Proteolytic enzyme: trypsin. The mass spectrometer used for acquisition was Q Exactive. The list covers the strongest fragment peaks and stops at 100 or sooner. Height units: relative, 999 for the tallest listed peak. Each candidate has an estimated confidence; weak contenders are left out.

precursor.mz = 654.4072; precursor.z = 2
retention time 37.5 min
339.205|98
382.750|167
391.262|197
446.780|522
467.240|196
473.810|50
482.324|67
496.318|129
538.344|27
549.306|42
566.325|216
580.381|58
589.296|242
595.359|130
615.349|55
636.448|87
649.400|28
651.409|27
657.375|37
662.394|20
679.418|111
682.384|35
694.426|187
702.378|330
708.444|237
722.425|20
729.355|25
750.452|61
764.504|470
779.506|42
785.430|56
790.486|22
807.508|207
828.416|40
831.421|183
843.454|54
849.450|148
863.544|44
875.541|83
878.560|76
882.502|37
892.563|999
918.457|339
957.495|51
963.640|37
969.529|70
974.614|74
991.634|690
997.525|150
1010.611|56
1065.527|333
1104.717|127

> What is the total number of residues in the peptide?
Its length is 12 residues.

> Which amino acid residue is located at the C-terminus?
Asparagine, symbol N.

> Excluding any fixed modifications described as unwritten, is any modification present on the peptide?
No, none to report.

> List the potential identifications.
ALIKPLQQVLAN
Estimated confidence: high
Other possibilities: nothing close

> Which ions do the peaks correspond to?
339.21 = internal PLQ, 382.75 = b_7 2+, 446.78 = b_8 2+, 496.32 = b_9 2+, 636.45 = b_6, 679.42 = internal PLQQVL, 764.50 = b_7, 875.54 = b_8-NH3, 882.50 = y_8, 892.56 = b_8, 963.64 = a_9, 974.61 = b_9-NH3, 991.63 = b_9, 1010.61 = y_9, 1104.72 = b_10

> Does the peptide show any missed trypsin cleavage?
The peptide contains none.

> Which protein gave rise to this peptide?
ACT domain-containing protein ACR11 (ACR11, Q9FZ47), residues 263 to 274; the same sequence is also encoded elsewhere (other genes: 1).

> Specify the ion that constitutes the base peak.
The identity of the m/z 892.563 peak is b_8: the first 8 residues (ALIKPLQQ), charge 1+.

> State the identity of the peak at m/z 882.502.
The peak at m/z 882.502 comes from y_8, that is, the last 8 residues (PLQQVLAN), charge 1+.